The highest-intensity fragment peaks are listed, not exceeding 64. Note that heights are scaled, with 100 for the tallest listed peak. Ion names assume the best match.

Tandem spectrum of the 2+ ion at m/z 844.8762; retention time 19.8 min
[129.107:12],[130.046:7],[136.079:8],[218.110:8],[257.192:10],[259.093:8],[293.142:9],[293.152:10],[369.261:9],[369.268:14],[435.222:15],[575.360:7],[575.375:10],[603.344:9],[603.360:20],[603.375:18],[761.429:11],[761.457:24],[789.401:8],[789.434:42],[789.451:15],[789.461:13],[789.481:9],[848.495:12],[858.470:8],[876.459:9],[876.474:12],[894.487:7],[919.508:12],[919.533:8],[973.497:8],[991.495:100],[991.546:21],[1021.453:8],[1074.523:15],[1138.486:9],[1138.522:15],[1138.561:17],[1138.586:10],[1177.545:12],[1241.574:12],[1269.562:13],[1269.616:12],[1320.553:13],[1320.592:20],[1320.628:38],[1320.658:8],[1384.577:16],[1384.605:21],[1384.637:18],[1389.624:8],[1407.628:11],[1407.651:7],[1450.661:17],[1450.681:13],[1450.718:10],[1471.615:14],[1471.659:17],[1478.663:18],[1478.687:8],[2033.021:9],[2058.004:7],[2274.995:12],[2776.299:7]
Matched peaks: 991.50 b_8, 789.43 b_6, 1384.61 b_11, 603.36 b_5, 1320.59 b_11-CH4SO, 1478.66 b_13-CH4SO, 1138.52 b_9, 1074.52 b_9-CH4SO, 1471.62 b_12, 1269.56 b_10, 876.47 b_7, 1241.57 a_10, 1407.63 b_12-CH4SO, 369.26 b_3, 218.11 y_2, 973.50 b_8-H2O, 858.47 b_7-H2O, 575.36 a_5, 130.05 y_1-NH3
Ranking:
1) LVRSFWSDM(+15.99)MDSAQ	0.95
PTMs: oxidation on M9
Chemical formula: C72H109N19O24S2
Theoretical neutral mass: 1687.7334 Da
Share of listed intensity explained: 40%
Source protein: Transmembrane protein 59 (TMEM59, Q9BXS4)

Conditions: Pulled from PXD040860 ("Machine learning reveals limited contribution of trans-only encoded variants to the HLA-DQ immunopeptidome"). Taxon: Homo sapiens. Take into account that no protease digestion was applied to these peptides. Instrument: TripleTOF 5600.